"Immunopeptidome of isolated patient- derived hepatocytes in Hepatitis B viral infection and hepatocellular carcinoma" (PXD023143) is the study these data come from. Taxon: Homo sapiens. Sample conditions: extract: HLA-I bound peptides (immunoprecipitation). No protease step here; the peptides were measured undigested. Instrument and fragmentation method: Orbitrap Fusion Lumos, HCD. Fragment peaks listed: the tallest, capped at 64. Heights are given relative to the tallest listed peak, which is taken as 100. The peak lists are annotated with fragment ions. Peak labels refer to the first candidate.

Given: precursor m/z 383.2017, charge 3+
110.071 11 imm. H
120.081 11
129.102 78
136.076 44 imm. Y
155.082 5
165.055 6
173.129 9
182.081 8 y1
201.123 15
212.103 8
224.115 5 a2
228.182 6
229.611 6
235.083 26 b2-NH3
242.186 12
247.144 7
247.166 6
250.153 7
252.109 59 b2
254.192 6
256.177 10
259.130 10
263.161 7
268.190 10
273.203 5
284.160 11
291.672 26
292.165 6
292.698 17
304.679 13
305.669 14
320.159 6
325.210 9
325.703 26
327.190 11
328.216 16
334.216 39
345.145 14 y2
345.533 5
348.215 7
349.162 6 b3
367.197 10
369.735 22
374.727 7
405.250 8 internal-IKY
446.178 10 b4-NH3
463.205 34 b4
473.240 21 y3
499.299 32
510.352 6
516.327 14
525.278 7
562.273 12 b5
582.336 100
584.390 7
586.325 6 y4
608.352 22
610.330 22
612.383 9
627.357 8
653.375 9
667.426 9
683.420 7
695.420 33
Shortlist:
- NHPNVIKYY - 99%
PTMs: none
Precursor error: +0.9 ppm
Intensity explained: 26%
Bond coverage: 7 of 8
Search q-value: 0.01
Protein: Serine/threonine-protein kinase Nek7 (NEK7, Q8TDX7)
Precursor neutral mass: 1146.583 Da
Stretches of unproven order: N1-H2